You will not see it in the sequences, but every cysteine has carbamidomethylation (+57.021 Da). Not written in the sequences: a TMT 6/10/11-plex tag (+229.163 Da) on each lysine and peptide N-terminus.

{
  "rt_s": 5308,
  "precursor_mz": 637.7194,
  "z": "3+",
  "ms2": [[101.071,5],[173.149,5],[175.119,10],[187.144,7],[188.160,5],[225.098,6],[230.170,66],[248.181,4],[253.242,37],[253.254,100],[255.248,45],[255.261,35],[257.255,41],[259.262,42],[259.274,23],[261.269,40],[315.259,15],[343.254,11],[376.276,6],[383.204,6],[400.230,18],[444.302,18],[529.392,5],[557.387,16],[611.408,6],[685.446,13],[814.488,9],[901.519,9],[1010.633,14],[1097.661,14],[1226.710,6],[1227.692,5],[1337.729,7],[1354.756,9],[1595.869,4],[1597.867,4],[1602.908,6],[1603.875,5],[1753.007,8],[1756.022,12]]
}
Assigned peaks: y1 (175.119), y4 (400.230), y8 (1010.633), y9 (1097.661), y10 (1226.710), y11 (1354.756), b1 (343.254), b2 (444.302), b3 (557.387), b4 (685.446), b5 (814.488), b6 (901.519), y4-17 (383.204), y11-17 (1337.729), a1 (315.259), a3 (529.392), PGKV internal (611.408), Imm-Q (101.071), tag ion (230.170)
Call: ITIQESPGKVPAGR (almost certain)
Mods: only the fixed ones
Elemental formula: C79[13C]8H149N21[15N]2O24
Share of listed intensity explained: 37%
Observed mass: 1910.136 Da
Order taken from the database: P7-V10, P11-G13

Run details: The sample comes from Mytilus galloprovincialis. Sample conditions: material: oocytes; multiplexed conditions: seawater control, DMSO 1.5 M, ethylene glycol 1.5 M, each cryoprotectant with flash freezing or monitored slow freezing; fraction: 6. The protease here was trypsin. Which instrument? LTQ Orbitrap Elite.